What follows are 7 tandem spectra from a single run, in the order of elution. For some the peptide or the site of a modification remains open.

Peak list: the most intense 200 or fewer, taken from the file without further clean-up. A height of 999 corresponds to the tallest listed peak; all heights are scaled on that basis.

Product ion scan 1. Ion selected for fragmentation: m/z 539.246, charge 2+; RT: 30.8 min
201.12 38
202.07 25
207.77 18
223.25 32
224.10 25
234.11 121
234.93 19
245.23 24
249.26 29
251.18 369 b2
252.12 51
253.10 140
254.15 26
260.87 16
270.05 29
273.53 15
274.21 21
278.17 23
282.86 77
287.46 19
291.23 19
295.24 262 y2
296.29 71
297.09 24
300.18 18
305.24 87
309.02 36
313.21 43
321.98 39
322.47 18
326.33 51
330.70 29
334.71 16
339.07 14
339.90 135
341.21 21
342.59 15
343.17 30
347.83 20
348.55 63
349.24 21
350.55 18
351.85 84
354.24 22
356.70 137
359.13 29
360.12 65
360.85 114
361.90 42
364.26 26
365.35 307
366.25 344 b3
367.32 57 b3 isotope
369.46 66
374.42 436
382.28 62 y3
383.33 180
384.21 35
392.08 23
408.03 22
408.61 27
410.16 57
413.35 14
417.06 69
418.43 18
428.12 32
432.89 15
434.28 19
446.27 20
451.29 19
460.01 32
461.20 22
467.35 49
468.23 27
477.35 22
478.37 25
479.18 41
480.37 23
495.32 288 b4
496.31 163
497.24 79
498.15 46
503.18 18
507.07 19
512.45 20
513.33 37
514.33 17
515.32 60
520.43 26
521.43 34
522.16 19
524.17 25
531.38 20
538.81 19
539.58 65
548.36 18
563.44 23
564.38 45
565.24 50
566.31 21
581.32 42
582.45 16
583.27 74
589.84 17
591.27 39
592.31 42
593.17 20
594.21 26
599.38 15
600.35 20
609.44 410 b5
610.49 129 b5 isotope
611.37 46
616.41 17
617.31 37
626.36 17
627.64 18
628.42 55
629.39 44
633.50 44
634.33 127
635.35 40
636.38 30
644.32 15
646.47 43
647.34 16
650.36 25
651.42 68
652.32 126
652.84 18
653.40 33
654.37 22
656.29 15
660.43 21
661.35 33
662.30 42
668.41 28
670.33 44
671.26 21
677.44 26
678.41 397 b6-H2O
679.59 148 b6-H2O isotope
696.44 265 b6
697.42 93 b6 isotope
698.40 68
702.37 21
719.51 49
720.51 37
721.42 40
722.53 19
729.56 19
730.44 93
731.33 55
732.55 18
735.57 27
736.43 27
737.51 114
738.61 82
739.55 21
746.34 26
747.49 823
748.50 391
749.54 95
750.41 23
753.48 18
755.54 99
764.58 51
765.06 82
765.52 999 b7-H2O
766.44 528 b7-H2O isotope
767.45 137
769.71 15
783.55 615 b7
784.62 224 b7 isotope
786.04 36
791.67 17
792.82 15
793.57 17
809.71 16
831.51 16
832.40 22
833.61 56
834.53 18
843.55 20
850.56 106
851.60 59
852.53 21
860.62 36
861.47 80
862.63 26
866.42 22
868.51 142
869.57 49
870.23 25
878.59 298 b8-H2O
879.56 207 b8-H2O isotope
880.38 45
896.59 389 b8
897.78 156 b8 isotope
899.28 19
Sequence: IHDENSSLY, 99%
Elemental formula: C46H68N12O18; Intensity explained: 40%; Precursor neutral mass: 1076.477 Da; Order not shown by the fragments: I1-H2

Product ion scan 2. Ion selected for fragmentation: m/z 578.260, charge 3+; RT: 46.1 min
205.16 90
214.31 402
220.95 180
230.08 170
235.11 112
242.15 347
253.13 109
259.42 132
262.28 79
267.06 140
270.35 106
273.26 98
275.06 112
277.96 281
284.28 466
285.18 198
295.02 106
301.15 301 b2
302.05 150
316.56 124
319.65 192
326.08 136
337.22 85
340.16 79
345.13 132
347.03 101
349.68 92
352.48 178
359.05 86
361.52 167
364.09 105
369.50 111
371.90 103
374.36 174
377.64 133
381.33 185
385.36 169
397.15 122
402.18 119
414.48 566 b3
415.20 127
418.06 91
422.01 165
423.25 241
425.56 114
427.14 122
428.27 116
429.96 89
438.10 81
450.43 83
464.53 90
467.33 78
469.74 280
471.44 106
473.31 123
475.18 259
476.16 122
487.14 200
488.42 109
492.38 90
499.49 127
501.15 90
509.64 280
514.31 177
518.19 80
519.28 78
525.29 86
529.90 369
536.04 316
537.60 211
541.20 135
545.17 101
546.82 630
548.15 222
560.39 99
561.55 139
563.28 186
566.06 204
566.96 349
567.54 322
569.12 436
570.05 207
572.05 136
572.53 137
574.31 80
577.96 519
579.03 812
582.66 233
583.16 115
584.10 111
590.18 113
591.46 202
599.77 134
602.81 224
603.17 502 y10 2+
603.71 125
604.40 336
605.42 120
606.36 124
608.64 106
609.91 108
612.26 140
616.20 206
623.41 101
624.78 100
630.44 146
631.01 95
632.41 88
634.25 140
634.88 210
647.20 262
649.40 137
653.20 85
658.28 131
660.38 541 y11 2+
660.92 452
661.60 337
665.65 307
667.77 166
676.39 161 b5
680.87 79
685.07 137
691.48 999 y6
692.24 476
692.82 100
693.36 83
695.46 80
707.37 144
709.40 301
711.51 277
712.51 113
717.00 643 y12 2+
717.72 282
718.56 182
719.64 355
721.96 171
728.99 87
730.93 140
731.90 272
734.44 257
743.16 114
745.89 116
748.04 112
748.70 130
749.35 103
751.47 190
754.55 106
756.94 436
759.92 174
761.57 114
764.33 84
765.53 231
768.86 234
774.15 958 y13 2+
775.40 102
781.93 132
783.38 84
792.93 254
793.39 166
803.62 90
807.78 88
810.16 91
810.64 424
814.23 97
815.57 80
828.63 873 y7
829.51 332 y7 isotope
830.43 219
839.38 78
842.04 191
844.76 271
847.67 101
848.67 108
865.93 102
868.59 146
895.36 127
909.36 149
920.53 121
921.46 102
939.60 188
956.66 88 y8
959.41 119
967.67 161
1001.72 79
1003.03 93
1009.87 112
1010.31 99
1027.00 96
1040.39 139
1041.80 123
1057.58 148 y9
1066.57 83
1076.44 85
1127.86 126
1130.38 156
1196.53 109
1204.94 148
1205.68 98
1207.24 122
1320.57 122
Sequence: WNLDFTQHSEQGDR, 99%
Elemental formula: C74H105N23O26; Intensity explained: 16%; Precursor neutral mass: 1731.758 Da; Order not shown by the fragments: S9-R14

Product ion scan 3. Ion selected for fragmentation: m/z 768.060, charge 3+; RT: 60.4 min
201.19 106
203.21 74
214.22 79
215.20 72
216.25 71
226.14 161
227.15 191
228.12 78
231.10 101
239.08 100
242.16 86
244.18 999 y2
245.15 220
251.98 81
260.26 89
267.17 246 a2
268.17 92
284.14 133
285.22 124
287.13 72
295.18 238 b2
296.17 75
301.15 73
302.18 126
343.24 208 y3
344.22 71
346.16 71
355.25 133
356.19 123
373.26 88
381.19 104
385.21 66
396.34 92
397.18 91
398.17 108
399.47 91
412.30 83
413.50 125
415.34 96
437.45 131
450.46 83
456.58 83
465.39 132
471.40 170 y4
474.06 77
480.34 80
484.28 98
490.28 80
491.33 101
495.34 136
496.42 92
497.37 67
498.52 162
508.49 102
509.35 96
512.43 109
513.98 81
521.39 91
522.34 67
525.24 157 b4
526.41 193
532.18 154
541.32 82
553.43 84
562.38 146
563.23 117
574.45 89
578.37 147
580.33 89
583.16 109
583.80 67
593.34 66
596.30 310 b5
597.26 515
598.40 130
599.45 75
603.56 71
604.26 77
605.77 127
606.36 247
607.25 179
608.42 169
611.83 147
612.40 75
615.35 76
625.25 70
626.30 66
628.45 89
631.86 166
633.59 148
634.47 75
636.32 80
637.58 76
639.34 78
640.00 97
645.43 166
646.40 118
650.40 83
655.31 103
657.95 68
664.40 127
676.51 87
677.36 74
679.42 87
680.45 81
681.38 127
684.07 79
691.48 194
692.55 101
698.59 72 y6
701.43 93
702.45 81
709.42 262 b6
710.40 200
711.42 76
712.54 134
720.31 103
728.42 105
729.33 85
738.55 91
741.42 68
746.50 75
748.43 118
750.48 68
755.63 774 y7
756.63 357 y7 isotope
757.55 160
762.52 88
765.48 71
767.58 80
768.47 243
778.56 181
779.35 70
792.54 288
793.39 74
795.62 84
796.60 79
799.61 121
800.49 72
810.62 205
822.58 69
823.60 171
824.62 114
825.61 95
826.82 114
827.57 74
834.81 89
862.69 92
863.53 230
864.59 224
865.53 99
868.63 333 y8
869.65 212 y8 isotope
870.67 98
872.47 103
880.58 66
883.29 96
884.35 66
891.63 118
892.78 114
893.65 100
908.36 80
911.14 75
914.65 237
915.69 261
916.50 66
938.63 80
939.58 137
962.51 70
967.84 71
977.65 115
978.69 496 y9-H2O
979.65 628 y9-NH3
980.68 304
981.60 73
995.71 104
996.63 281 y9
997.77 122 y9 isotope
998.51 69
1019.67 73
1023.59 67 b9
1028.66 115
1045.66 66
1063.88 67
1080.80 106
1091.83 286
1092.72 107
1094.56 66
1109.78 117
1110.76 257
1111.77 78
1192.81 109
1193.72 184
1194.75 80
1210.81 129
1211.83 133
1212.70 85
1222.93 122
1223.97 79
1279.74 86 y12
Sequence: M[Oxidation]FTEAITVNGPEQLGNIQVPK, 99%
Elemental formula: C101H164N26O33S; Intensity explained: 23%; Protein: NAD(P)H-quinone oxidoreductase subunit H, chloroplastic (ndhH, P56753); Location: 76-96; Precursor neutral mass: 2301.158 Da; Order not shown by the fragments: M1-F2, T3-E4, T7-N9, G10-E12, N16-I17, P20-K21

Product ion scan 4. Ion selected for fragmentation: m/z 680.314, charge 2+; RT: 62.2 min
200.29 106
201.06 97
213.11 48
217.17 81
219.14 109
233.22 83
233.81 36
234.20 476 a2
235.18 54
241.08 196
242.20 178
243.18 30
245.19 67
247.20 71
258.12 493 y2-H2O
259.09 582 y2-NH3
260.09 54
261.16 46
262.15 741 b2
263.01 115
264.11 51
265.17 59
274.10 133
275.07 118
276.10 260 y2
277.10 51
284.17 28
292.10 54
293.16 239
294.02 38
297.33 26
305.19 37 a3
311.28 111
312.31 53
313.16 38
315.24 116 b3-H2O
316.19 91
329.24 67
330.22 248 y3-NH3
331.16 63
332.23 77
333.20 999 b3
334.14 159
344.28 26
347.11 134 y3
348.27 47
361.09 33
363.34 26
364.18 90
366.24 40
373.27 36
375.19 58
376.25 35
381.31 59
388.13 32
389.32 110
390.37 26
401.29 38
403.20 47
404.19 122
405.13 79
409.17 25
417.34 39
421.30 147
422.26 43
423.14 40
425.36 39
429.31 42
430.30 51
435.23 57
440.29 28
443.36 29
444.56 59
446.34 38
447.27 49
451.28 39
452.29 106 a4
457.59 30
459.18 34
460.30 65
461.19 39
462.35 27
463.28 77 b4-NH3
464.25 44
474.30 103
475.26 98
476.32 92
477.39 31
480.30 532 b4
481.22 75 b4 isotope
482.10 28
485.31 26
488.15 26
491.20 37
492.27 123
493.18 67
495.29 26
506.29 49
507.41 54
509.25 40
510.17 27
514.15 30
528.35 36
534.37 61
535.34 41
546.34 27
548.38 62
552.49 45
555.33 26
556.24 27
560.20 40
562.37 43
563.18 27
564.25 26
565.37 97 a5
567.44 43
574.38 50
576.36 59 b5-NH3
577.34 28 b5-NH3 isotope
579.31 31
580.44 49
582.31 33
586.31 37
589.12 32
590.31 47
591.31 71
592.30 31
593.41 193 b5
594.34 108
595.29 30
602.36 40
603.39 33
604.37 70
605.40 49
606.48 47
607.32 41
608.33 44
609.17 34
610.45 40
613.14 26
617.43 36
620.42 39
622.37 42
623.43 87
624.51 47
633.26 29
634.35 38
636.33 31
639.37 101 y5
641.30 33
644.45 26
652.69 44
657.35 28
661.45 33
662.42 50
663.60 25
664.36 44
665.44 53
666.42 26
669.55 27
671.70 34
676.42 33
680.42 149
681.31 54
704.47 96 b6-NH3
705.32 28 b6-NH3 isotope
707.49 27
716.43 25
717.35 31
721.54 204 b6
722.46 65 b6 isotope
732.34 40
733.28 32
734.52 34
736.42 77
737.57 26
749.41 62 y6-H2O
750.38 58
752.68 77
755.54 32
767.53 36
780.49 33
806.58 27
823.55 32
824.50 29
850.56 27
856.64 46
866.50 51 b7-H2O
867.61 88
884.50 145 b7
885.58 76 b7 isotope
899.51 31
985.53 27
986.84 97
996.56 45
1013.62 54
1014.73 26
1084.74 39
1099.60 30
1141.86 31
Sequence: NFAFIQYEAQE, 99%
Elemental formula: C63H86N14O20; Intensity explained: 40%; Precursor neutral mass: 1358.613 Da; Order not shown by the fragments: N1-F2, Q10-E11

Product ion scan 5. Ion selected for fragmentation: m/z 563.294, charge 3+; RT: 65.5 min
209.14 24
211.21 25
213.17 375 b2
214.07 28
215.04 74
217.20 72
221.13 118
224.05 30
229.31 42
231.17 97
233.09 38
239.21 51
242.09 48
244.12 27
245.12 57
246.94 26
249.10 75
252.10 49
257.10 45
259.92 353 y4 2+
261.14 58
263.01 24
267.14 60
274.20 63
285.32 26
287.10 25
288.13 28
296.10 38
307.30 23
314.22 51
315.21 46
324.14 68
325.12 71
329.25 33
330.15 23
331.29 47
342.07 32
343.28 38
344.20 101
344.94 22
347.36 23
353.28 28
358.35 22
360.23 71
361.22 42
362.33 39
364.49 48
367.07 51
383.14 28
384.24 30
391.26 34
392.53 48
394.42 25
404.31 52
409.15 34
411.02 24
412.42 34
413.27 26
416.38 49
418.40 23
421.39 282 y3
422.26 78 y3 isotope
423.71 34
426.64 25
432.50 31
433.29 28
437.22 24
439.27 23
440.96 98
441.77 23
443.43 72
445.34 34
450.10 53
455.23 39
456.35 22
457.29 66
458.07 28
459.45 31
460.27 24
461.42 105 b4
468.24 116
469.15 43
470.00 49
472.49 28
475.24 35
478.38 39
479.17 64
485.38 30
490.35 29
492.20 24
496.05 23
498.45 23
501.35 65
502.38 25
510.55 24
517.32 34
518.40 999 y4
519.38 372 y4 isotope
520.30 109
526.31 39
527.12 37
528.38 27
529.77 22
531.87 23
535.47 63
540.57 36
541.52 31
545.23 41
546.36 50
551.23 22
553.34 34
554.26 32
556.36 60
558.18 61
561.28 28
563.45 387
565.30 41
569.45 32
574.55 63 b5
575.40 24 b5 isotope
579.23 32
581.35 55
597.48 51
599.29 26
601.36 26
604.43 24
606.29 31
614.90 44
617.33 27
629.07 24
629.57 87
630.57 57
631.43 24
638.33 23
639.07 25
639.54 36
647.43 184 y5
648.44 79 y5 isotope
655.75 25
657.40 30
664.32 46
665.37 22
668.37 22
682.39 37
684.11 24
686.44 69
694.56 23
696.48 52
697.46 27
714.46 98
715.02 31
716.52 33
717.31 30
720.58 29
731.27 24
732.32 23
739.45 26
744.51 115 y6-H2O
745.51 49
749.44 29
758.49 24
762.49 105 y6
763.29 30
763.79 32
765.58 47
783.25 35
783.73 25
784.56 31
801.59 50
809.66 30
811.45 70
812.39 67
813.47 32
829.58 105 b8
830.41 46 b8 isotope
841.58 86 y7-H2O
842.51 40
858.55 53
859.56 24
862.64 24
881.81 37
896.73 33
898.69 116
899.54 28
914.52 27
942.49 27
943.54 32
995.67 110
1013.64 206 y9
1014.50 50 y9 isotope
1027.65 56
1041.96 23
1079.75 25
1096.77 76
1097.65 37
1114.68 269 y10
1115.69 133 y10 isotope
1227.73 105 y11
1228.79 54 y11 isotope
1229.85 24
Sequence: VLFTLTD[Dehydrated]GPDEPFVR, 50%; else VLFTLT[Dehydrated]DGPDEPFVR, 20%; else VLFTLTDGPD[Dehydrated]EPFVR, 10%
Positional isomers that this scan does not fully resolve.
Precursor neutral mass: 1686.860 Da

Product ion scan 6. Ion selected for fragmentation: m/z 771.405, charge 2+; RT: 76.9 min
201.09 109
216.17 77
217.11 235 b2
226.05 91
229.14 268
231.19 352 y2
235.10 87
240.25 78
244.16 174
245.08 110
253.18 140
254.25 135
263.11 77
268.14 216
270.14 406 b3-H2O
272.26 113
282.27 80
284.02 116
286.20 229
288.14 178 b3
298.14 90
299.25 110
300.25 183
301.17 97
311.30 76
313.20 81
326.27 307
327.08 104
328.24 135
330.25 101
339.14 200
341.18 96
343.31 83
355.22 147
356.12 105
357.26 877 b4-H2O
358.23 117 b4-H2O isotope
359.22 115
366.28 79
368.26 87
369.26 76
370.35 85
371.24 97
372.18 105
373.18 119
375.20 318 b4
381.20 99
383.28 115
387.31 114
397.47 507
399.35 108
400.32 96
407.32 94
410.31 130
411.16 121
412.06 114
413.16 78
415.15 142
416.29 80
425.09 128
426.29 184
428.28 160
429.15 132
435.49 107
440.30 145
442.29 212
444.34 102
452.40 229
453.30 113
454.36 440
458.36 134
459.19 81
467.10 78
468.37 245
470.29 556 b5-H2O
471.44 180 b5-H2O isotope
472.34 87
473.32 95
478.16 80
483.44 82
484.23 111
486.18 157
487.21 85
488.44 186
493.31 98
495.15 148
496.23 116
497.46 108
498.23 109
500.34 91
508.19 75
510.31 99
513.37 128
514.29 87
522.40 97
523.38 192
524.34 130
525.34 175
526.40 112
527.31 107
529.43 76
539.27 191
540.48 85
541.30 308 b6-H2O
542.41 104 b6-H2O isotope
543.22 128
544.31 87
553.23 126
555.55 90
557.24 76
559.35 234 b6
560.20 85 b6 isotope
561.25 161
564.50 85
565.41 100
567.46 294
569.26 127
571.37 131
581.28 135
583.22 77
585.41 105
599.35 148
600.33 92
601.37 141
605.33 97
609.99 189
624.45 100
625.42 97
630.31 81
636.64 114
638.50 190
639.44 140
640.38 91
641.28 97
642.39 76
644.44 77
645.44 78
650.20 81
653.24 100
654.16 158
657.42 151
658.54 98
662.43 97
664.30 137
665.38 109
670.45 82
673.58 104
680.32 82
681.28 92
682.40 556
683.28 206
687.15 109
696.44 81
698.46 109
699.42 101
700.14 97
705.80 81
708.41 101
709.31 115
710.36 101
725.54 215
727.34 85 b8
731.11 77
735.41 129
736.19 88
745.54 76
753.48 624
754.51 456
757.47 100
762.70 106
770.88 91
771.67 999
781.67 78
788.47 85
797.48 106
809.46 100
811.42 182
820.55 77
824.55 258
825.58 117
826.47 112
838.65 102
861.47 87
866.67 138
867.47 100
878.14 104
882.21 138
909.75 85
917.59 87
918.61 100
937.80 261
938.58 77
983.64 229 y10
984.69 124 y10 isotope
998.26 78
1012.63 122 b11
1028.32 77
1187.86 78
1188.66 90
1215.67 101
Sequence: DTASIAPAVEGIDALV, 99%
Elemental formula: C67H112N16O25; Intensity explained: 16%; Precursor neutral mass: 1540.795 Da; Order not shown by the fragments: D1-T2, I5-A6, P7-A8, V9-G11, I12-A14, L15-V16

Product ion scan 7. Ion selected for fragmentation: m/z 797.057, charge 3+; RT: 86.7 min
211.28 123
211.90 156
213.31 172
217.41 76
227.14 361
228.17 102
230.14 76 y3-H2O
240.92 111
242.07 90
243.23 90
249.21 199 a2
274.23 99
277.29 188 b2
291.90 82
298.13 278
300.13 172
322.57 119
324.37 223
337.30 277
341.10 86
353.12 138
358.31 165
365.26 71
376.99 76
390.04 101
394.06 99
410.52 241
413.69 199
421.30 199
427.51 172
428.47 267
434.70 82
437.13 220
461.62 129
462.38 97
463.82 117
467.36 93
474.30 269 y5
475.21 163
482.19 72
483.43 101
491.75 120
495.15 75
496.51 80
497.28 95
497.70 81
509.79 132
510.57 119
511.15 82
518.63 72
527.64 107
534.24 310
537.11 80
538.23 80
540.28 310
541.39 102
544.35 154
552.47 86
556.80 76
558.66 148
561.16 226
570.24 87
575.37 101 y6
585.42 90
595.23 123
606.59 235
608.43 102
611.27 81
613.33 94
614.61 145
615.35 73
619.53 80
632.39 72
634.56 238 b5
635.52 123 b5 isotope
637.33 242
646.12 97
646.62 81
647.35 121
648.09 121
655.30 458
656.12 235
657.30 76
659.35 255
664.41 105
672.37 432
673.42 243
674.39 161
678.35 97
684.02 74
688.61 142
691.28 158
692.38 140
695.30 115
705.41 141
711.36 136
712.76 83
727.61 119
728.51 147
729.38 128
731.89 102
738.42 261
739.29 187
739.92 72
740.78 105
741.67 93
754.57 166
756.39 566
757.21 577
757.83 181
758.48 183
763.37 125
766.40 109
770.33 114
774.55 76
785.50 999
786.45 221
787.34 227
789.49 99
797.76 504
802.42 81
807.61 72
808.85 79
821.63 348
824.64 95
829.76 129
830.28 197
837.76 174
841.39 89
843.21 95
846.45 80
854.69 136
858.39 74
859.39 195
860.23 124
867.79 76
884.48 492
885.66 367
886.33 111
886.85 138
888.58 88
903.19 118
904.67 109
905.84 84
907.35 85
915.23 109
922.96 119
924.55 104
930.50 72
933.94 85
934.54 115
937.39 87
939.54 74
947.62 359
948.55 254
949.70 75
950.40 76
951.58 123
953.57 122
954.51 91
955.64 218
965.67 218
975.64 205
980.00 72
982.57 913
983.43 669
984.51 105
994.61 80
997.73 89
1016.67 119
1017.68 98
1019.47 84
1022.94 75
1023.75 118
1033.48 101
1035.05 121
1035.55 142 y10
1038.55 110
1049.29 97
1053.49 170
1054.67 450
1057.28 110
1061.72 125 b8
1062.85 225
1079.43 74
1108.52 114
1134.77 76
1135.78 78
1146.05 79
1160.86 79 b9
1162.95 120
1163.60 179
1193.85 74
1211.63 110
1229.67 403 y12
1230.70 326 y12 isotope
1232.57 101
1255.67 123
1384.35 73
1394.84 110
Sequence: YLPLFWQLVPPSEEDTPEASA, 30%
Precursor neutral mass: 2388.149 Da

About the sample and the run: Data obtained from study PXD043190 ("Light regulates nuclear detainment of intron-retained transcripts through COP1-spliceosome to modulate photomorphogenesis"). Taxonomy: Arabidopsis thaliana. Conditions of this sample: genotype: DCS4 overexpression (Flag tag); treatment: immunoprecipitation bait DCS4 (Flag tag). The peptides come from proteins digested with trypsin. The measurements used Orbitrap Fusion as the mass spectrometer and HCD for fragmentation. The fragment scans are low resolution (about ±0.5 m/z).